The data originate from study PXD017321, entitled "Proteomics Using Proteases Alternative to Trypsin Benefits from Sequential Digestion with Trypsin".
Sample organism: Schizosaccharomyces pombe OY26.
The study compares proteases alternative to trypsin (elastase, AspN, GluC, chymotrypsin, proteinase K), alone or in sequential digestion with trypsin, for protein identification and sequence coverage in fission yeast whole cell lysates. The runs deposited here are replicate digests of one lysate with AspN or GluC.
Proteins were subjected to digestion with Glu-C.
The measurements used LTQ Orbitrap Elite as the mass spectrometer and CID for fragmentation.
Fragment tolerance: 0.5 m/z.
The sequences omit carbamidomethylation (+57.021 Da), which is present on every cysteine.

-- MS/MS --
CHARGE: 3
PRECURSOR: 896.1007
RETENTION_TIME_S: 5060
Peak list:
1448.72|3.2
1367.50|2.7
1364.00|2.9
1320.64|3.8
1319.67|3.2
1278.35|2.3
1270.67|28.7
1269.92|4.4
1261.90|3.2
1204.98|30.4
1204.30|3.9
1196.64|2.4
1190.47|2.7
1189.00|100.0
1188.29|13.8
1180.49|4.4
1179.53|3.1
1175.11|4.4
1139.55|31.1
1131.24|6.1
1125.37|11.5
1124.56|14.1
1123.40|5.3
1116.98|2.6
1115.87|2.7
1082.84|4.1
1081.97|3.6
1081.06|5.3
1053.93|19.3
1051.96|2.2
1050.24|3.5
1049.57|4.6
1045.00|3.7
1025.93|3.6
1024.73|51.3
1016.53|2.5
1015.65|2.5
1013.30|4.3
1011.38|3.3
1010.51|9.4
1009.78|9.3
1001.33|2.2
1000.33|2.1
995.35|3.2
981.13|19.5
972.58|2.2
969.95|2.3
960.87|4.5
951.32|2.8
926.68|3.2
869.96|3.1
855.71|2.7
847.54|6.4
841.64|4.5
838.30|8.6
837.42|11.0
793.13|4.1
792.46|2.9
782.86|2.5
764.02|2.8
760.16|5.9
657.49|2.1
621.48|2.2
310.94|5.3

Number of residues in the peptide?
Peptide length = 24 residues.

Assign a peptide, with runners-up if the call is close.
1) MFCSISGETPKEPVISRVSGNVYE, probability 99%

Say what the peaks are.
310.94 -> y2, 837.42 -> y15++, 981.13 -> y18++, 995.35 -> b9-H2O, 1009.78 -> b18++, 1013.30 -> b9, 1024.73 -> y19++, 1053.93 -> b19++, 1081.06 -> y20++, 1123.40 -> y10, 1124.56 -> y21++, 1139.55 -> b21++, 1189.00 -> b22++, 1204.98 -> y22++, 1319.67 -> y12, 1367.50 -> b12, 1448.72 -> y13